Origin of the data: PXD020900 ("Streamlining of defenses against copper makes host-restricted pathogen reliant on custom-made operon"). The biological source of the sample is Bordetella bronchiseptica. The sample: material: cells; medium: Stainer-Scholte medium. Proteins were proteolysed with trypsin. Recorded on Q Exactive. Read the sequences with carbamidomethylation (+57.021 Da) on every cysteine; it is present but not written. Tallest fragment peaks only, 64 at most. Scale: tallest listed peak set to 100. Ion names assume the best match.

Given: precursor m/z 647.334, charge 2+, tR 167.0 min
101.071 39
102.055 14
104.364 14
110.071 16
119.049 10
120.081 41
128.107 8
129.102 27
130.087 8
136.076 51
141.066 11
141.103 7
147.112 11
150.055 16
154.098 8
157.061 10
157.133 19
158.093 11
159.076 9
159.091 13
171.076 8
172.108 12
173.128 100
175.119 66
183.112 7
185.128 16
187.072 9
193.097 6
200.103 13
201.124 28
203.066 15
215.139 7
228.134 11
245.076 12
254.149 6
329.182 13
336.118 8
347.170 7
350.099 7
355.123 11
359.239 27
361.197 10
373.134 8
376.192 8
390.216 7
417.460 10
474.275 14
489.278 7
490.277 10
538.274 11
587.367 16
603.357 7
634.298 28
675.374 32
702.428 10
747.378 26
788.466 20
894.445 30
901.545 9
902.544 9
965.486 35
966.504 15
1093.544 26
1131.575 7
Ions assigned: 175.119 y1 | 359.239 y3 | 634.298 y5 | 747.378 y6 | 894.445 y7 | 965.486 y8 | 1093.544 y9 | 201.124 b2 | 329.182 b3 | 158.093 y1-NH3 | 538.274 y9-H2O++ | 183.112 b2-H2O | 173.128 a2 | 157.133 internal AI-CO | 159.076 internal DA-CO | 172.108 internal QA-CO | 185.128 internal AI | 187.072 internal DA | 200.103 internal QA | 228.134 internal VQ | 347.170 internal QAF | 101.071 immonium Q | 120.081 immonium F
Peptide matches:
- TVQAFICDAIR - 0.99
PTMs: only the fixed ones
Elemental formula: C56H92N16O17S
Share of listed intensity explained: 54%
Bond coverage: 7 of 10
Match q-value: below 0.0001
From protein: Beta-ketoadipyl-CoA thiolase (pcaF, A0ABR4RCN1)
Order taken from the database: T1-V2, C7-D8, A9-I10